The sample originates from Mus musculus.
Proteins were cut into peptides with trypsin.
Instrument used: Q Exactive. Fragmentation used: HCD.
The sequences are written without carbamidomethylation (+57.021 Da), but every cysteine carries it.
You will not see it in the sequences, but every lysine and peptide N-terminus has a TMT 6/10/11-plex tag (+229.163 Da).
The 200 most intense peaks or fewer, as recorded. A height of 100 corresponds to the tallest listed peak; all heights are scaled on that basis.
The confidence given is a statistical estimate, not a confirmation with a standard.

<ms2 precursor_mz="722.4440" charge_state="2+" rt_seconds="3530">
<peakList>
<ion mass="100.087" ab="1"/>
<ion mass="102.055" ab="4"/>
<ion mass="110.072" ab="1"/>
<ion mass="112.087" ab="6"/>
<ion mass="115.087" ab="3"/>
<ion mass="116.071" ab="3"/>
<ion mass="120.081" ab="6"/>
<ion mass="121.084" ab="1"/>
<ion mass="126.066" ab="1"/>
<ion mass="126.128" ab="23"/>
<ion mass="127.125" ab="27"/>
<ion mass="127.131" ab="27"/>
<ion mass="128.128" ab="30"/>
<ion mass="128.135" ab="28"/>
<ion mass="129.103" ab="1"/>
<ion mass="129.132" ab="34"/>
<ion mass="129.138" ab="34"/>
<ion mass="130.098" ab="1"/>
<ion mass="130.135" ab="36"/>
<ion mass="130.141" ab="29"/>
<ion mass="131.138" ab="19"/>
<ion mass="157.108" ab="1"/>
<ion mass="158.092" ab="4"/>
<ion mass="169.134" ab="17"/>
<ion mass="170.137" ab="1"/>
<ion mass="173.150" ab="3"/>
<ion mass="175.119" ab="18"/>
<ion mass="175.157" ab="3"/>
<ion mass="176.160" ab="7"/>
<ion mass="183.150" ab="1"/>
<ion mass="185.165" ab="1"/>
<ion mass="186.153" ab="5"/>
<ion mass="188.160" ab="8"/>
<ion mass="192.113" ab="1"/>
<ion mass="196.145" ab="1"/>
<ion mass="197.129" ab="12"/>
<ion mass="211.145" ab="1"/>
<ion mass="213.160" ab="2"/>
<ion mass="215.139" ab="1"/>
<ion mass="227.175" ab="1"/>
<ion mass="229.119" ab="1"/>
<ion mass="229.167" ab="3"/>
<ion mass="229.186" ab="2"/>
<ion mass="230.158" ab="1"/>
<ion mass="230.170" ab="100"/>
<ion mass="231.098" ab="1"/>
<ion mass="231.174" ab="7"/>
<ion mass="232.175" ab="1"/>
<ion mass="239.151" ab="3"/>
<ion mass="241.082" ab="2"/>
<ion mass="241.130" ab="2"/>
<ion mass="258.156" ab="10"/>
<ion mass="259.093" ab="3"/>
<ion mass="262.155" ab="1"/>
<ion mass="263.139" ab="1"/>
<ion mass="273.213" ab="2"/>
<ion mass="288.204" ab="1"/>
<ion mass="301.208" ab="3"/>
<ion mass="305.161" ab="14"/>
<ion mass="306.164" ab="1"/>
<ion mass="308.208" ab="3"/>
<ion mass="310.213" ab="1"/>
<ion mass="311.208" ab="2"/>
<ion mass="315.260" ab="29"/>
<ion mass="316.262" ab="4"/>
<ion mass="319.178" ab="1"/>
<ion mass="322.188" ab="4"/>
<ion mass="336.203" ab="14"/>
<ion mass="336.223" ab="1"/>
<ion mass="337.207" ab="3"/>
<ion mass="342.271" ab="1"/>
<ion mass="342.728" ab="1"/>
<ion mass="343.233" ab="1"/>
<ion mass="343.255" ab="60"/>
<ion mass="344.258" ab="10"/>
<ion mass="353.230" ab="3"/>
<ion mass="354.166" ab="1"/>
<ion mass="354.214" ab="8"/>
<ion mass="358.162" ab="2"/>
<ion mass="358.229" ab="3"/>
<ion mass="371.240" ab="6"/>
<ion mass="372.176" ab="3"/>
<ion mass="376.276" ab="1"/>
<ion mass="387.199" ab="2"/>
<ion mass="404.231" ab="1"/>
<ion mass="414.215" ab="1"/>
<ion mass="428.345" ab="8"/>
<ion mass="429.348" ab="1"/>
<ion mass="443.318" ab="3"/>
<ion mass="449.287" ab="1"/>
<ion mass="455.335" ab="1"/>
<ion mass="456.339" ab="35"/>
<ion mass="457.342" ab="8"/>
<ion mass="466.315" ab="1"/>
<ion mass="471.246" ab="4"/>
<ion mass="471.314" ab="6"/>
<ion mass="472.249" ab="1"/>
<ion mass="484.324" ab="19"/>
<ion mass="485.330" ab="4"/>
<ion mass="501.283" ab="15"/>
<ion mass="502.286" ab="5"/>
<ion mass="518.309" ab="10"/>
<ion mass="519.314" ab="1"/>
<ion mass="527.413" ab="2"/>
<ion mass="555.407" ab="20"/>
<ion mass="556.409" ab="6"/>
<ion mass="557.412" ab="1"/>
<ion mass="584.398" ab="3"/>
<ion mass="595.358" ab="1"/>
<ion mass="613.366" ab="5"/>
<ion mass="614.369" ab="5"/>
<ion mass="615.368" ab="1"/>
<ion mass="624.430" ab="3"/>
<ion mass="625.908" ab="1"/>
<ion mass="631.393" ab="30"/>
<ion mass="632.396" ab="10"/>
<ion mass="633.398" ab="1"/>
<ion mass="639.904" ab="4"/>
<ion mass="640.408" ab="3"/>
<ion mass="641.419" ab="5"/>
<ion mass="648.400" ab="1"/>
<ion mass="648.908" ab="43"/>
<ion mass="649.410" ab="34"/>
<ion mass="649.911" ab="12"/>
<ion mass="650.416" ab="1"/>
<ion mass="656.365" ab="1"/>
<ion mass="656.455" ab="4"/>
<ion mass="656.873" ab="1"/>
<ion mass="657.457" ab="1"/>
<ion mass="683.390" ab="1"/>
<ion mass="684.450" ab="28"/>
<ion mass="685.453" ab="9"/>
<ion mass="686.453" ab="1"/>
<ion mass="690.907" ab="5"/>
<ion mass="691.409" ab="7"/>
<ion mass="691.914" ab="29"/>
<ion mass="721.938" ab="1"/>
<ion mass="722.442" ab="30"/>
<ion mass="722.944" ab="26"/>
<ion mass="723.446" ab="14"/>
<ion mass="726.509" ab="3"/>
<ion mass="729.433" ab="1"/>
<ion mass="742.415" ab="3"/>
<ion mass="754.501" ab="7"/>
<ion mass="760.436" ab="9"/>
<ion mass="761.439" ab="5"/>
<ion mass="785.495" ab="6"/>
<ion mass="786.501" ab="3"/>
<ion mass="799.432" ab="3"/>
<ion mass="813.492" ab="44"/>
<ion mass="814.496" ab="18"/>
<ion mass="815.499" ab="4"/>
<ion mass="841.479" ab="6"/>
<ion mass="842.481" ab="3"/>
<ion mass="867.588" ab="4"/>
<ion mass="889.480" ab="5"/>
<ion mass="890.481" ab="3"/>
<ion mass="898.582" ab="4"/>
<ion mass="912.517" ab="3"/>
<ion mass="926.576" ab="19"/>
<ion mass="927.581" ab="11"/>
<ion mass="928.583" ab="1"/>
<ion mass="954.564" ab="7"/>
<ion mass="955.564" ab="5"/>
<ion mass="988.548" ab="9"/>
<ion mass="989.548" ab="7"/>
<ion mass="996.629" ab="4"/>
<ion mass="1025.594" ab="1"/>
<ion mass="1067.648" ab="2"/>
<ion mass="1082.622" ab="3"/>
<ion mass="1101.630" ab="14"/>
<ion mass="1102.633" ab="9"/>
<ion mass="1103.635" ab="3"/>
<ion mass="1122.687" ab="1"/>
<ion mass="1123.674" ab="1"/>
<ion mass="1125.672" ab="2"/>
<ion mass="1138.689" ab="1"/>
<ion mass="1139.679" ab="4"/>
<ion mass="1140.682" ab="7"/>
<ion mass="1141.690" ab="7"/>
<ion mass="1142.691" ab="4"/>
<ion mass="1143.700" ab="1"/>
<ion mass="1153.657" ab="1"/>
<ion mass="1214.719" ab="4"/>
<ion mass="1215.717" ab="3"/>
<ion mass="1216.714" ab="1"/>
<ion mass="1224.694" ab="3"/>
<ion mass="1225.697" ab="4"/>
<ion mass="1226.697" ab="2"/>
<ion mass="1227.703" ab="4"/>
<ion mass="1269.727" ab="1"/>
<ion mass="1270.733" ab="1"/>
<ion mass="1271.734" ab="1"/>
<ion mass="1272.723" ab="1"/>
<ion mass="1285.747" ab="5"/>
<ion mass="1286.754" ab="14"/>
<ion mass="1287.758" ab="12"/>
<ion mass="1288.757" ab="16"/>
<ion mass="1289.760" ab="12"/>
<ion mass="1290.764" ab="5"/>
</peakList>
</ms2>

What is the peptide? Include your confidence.
1) LIVEELPVRF, probability 99%

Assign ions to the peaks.
322.188,y2
518.309,y4
631.393,y5
760.436,y6
889.480,y7
988.548,y8
1101.630,y9
343.255,b1
456.339,b2
555.407,b3
684.450,b4
813.492,b5
926.576,b6
639.904,b9++
305.161,y2-NH3
404.231,y3-NH3
501.283,y4-NH3
315.260,a1
428.345,a2
527.413,a3
656.455,a4
785.495,a5
898.582,a6
722.442,precursor++
169.134,internal-PV-CO
183.150,internal-LP-CO
185.165,internal-IV-CO
197.129,internal-PV
211.145,internal-LP
213.160,internal-IV
229.119,internal-VE
231.098,internal-EE-CO
241.082,internal-EE-H2O
259.093,internal-EE
310.213,internal-LPV
353.230,internal-PVR
354.166,internal-EEL-H2O
358.162,internal-VEE
372.176,internal-EEL
466.315,internal-LPVR
471.246,internal-IVEE
102.055,E immonium
112.087,R-NH3 immonium
120.081,F immonium
230.170,cleaved tag
126.128,reporter ion
127.125,reporter ion
127.131,reporter ion
128.128,reporter ion
128.135,reporter ion
129.132,reporter ion
129.138,reporter ion
130.135,reporter ion
130.141,reporter ion
131.138,reporter ion
121.084,F immonium isotope
170.137,internal-PV-CO isotope
231.174,cleaved tag isotope
232.175,cleaved tag 2nd isotope
306.164,y2-NH3 isotope
316.262,a1 isotope
344.258,b1 isotope
429.348,a2 isotope
457.342,b2 isotope
472.249,internal-IVEE isotope
502.286,y4-NH3 isotope
519.314,y4 isotope
556.409,b3 isotope
557.412,b3 2nd isotope
632.396,y5 isotope
633.398,y5 2nd isotope
640.408,b9++ isotope
657.457,a4 isotope
685.453,b4 isotope
686.453,b4 2nd isotope
722.944,precursor++ isotope
723.446,precursor++ 2nd isotope
761.439,y6 isotope
786.501,a5 isotope
814.496,b5 isotope
815.499,b5 2nd isotope
890.481,y7 isotope
927.581,b6 isotope
928.583,b6 2nd isotope
989.548,y8 isotope
1102.633,y9 isotope
1103.635,y9 2nd isotope

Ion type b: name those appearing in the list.
b1, b2, b3, b4, b5, b6 and b9.